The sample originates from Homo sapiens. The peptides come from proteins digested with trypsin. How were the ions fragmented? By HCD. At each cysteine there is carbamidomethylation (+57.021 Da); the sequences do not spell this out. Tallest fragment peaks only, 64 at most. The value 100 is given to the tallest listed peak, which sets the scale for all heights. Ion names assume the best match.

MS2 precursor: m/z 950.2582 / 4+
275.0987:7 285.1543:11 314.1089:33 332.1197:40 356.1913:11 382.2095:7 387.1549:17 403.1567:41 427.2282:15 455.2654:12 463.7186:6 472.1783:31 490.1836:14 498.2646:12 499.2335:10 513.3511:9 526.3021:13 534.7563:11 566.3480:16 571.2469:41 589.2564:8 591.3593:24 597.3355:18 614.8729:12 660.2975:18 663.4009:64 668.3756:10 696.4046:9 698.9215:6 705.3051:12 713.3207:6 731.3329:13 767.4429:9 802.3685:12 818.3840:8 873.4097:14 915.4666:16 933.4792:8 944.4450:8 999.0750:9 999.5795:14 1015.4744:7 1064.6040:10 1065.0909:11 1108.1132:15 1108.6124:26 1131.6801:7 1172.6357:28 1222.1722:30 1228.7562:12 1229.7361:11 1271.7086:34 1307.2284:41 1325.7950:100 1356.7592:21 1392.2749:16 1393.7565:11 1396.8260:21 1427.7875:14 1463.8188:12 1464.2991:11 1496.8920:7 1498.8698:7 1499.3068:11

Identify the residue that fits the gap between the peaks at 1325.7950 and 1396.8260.
They sit 71.0310 apart, and that matches alanine (A) (residue mass 71.0371).

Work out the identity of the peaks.
m/z 513.3511: y4
m/z 1131.6801: y10
m/z 566.3480: y10^2
m/z 1228.7562: y11
m/z 614.8729: y11^2
m/z 1325.7950: y12
m/z 663.4009: y12^2
m/z 1396.8260: y13
m/z 698.9215: y13^2
m/z 999.0750: y19^2
m/z 1064.6040: y20^2
m/z 1108.1132: y21^2
m/z 1172.6357: y22^2
m/z 1222.1722: y23^2
m/z 1271.7086: y24^2
m/z 1307.2284: y25^2
m/z 1356.7592: y26^2
m/z 1392.2749: y27^2
m/z 1427.7875: y28^2
m/z 275.0987: b3
m/z 332.1197: b4
m/z 403.1567: b5
m/z 490.1836: b6
m/z 589.2564: b7
m/z 660.2975: b8
m/z 731.3329: b9
m/z 802.3685: b10
m/z 873.4097: b11
m/z 944.4450: b12
m/z 1015.4744: b13
m/z 314.1089: b4-H2O
m/z 472.1783: b6-H2O
m/z 571.2469: b7-H2O
m/z 713.3207: b9-H2O
m/z 285.1543: internal AAAA
m/z 999.5795: y19^2+i
m/z 1108.6124: y21^2+i

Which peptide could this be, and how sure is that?
#1 [Carbamyl]-GSSGASVAAAAAAAVAVVESMVTATEVAPPPPPVEVPIRK: 0.99

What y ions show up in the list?
y4, y10, y11, y12, y13, y19, y20, y21, y22, y23, y24, y25, y26, y27 and y28.

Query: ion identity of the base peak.
Identity of m/z 1325.7950: y12 - the last 12 residues (PPPPPVEVPIRK), charge 1+.